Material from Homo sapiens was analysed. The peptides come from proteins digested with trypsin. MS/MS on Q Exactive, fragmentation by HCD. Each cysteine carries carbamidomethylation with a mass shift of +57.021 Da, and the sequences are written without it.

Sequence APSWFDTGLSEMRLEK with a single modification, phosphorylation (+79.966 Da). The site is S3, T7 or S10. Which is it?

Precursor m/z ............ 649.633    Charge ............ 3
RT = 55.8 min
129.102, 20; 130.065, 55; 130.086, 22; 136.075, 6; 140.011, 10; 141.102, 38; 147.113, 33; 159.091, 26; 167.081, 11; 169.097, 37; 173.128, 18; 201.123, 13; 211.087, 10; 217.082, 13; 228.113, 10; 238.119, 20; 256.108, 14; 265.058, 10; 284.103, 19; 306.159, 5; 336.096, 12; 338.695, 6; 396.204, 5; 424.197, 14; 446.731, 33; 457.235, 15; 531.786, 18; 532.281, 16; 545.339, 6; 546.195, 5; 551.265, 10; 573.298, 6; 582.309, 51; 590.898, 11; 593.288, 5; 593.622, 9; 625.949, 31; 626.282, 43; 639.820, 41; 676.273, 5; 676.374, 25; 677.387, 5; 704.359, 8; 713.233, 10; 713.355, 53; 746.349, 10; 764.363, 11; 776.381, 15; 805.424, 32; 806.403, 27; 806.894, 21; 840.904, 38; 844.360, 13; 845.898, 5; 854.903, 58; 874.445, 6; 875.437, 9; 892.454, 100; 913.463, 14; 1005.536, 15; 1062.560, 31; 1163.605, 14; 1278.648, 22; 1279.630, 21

A modification at S3 accounts for y10++ at 582.309, y11++ at 639.820 and y12++ at 713.355, whereas one at T7 does not. Localization to S3 is in line with y10++ at 582.309, y12++ at 713.355 and y7 at 892.454; localization to S10 is not. Position of the modification: S3. Written out: APS[Phospho]WFDTGLSEMRLEK.

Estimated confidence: confident
Peak assignments: {"129.102": "y1-H2O", "130.086": "y1-NH3", "141.102": "a2", "147.113": "y1", "159.091": "imm. W", "169.097": "b2", "173.128": "int. LS-CO", "201.123": "int. LS", "217.082": "int. DT", "238.119": "b3-H3PO4", "265.058": "int. PS[Phospho]", "336.096": "b3", "338.695": "y5++", "424.197": "b4-H3PO4", "446.731": "y7++", "531.786": "y9++", "545.339": "y4", "573.298": "y10-H2O++", "582.309": "y10++", "625.949": "y15+++", "626.282": "y15+++ isotope", "639.820": "y11++", "676.374": "y5", "704.359": "y12-H2O++", "713.233": "int. PS[Phospho]WFD", "713.355": "y12++", "805.424": "y6", "806.403": "y13++", "840.904": "y14-H3PO4++", "844.360": "b8-H3PO4", "874.445": "y7-H2O", "875.437": "y7-NH3", "892.454": "y7", "1005.536": "y8", "1062.560": "y9", "1163.605": "y10", "1278.648": "y11"}